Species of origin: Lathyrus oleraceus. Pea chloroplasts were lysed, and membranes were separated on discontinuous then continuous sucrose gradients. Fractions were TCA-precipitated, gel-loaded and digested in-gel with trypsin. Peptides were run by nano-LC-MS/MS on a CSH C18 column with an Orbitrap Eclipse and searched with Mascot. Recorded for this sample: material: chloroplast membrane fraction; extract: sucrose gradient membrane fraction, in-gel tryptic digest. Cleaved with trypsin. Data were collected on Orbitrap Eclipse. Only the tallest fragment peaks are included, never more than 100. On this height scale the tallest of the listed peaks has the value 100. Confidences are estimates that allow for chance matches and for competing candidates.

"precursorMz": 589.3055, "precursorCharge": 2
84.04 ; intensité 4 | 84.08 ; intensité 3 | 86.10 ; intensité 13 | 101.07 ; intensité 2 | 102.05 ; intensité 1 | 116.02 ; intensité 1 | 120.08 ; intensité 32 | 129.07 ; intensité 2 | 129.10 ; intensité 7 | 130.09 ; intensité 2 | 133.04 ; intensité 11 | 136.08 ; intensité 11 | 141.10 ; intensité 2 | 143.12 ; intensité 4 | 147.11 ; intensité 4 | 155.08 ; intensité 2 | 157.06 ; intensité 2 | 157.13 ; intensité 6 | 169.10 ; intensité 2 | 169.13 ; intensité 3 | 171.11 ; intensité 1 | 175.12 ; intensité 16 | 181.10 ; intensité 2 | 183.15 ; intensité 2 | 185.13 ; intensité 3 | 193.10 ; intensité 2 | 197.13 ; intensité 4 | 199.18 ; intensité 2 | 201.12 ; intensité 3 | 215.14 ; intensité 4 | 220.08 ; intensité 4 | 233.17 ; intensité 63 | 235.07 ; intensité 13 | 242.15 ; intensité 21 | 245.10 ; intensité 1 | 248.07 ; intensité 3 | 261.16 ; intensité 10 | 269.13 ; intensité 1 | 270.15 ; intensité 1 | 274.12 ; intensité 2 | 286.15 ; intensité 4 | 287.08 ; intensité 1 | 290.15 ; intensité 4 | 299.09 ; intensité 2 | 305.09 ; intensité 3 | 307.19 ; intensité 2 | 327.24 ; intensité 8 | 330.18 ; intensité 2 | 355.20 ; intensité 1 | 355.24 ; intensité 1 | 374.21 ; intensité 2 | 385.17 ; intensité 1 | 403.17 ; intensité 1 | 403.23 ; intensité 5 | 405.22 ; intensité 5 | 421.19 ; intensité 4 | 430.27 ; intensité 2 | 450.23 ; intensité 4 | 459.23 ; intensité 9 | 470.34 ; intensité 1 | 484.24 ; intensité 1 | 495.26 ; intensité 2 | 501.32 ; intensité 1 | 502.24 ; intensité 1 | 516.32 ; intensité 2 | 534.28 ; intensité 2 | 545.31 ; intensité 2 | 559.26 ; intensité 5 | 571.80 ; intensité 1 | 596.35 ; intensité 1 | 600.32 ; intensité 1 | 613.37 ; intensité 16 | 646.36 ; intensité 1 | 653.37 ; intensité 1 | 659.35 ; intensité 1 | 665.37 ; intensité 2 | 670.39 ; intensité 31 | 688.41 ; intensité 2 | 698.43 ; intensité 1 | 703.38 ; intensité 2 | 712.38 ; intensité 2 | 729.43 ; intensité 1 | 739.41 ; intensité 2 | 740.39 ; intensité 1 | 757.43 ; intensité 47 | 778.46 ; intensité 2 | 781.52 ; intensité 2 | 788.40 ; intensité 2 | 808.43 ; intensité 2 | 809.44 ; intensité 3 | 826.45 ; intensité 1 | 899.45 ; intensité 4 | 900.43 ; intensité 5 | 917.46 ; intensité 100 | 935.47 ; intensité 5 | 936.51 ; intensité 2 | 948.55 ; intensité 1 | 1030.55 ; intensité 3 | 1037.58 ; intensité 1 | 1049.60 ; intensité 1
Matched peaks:
917.46,y8
233.17,a2
757.43,y7
120.08,immonium F
670.39,y6
175.12,y1
613.37,y5
86.10,immonium L/I
133.04,immonium C(cam)
261.16,b2
459.23,y8 2+
403.23,y3
900.43,y8-NH3
290.15,y2
450.23,y8-H2O 2+
421.19,b3
899.45,y8-H2O
220.08,C(+57.02)S-CO internal
1030.55,y9
248.07,C(+57.02)S internal
305.09,C(+57.02)SG internal
307.19,y5 2+
274.12,IC(+57.02) internal
516.32,y4
739.41,y7-H2O
155.08,GP internal
653.37,y6-NH3
596.35,y5-NH3
740.39,y7-NH3
287.08,C(+57.02)SG-H2O internal
355.20,SGPL internal
Potential peptides:
1. FIC(+57.02)SGPLLDR (prob. 0.99)
Modifications: carbamidomethylation on C3
Elemental formula: C52H84N14O15S
Theoretical neutral mass: 1176.5961 Da
Intensity explained: 67%
Backbone bonds with an ion: 9 of 9
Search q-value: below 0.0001
Taxon: Pisum sativum
Residues whose order the peaks leave open: none